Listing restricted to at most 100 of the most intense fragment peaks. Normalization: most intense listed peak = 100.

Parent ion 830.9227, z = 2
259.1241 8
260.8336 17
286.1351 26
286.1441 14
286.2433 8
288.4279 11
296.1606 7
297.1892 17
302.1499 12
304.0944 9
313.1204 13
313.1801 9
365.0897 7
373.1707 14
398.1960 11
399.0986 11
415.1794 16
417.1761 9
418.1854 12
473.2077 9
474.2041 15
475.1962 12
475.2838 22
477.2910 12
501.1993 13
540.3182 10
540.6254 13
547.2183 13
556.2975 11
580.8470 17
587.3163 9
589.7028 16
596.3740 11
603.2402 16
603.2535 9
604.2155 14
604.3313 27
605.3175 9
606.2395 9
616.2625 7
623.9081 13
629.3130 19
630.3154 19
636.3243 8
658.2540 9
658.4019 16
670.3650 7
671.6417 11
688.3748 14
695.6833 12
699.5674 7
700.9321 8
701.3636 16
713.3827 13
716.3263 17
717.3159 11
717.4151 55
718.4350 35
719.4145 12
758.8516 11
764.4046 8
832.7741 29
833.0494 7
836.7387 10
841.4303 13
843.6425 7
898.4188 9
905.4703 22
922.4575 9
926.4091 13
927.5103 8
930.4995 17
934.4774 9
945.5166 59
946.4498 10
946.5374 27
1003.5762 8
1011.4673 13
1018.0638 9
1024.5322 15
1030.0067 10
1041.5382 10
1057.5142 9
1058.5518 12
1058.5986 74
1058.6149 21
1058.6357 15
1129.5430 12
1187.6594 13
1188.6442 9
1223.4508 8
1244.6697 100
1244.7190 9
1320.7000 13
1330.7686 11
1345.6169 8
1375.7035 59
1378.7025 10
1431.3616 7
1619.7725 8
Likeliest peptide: DGLMGEIDIIEGTLGK
Est. probability: 99%
PTMs: none
Matched intensity: 31%
Bond coverage: 8 of 15
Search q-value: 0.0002
From protein: 5-aminolevulinate synthase (B7Z12_06265, A0A258DAA4)
Residues: 233-248
Neutral mass: 1659.831 Da
Peak assignments: 475.2838 -> y(5) | 604.3313 -> y(6) | 717.4151 -> y(7) | 945.5166 -> y(9) | 1058.6149 -> y(10) | 1187.6594 -> y(11) | 1244.6697 -> y(12) | 1375.7035 -> y(13) | 286.1441 -> b(3) | 417.1761 -> b(4) | 474.2041 -> b(5) | 603.2402 -> b(6) | 716.3263 -> b(7) | 1057.5142 -> b(10) | 927.5103 -> y(9)-H2O | 764.4046 -> y(15)-H2O++ | 302.1499 -> internal GLM | 415.1794 -> internal GEID

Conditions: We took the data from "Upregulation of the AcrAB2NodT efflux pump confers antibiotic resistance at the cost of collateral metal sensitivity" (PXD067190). The biological source of the sample is Caulobacter vibrioides. Sample conditions: material: whole cells (total protein fraction). Digestion: trypsin. Spectra from timsTOF Pro.